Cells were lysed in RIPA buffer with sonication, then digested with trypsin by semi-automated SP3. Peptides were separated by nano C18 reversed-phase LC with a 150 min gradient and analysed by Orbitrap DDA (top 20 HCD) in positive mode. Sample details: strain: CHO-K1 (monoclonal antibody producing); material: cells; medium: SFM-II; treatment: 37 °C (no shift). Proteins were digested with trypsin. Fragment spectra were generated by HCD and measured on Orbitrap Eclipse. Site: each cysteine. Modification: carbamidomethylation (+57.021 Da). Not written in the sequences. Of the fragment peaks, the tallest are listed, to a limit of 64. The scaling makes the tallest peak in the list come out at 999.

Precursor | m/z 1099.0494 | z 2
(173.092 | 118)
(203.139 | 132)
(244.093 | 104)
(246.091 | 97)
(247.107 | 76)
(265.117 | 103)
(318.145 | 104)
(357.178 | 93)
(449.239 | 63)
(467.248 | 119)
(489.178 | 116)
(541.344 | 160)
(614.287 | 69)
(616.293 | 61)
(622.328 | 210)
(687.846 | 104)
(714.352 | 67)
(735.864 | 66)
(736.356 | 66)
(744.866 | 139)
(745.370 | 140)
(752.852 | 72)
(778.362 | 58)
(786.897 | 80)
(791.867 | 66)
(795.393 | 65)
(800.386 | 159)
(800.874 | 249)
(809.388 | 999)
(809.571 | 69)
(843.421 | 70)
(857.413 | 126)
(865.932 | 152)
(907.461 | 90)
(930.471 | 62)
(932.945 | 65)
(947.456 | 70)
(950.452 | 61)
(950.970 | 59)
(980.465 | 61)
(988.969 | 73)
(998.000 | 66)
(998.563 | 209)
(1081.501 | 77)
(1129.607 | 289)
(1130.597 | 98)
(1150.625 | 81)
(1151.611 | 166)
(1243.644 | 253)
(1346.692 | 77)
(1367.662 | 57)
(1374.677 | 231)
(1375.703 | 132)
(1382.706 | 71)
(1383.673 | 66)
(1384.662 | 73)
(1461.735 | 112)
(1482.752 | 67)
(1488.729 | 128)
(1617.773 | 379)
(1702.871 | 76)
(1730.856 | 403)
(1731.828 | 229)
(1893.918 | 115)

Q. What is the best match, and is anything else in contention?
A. LGTIRPSSSVMNMNEIYTAL
Reliability: 99%

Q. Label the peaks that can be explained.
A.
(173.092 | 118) internal-TA
(203.139 | 132) y2
(244.093 | 104) internal-NE
(246.091 | 97) internal-MN
(247.107 | 76) internal-YT-H2O
(265.117 | 103) internal-YT
(318.145 | 104) ?
(357.178 | 93) internal-NEI
(449.239 | 63) y4-H2O
(467.248 | 119) y4
(489.178 | 116) internal-NMNE
(541.344 | 160) b5
(614.287 | 69) ?
(616.293 | 61) ?
(622.328 | 210) b12++
(687.846 | 104) b13++
(714.352 | 67) ?
(735.864 | 66) b14-H2O++
(736.356 | 66) b14-NH3++
(744.866 | 139) b14++
(745.370 | 140) b14++ isotope
(752.852 | 72) ?
(778.362 | 58) ?
(786.897 | 80) ?
(791.867 | 66) ?
(795.393 | 65) ?
(800.386 | 159) b15-H2O++
(800.874 | 249) b15-NH3++
(809.388 | 999) b15++
(809.571 | 69) ?
(843.421 | 70) ?
(857.413 | 126) b16-NH3++
(865.932 | 152) b16++
(907.461 | 90) ?
(930.471 | 62) ?
(932.945 | 65) ?
(947.456 | 70) b17++
(950.452 | 61) ?
(950.970 | 59) ?
(980.465 | 61) ?
(988.969 | 73) ?
(998.000 | 66) ?
(998.563 | 209) b10
(1081.501 | 77) ?
(1129.607 | 289) b11
(1130.597 | 98) ?
(1150.625 | 81) ?
(1151.611 | 166) ?
(1243.644 | 253) b12
(1346.692 | 77) a13
(1367.662 | 57) ?
(1374.677 | 231) b13
(1375.703 | 132) ?
(1382.706 | 71) ?
(1383.673 | 66) ?
(1384.662 | 73) ?
(1461.735 | 112) ?
(1482.752 | 67) ?
(1488.729 | 128) b14
(1617.773 | 379) b15
(1702.871 | 76) a16
(1730.856 | 403) b16
(1731.828 | 229) ?
(1893.918 | 115) b17

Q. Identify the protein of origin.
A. Tubulointerstitial nephritis antigen-like (Tinagl1, G3H1W4), residues 177 to 196.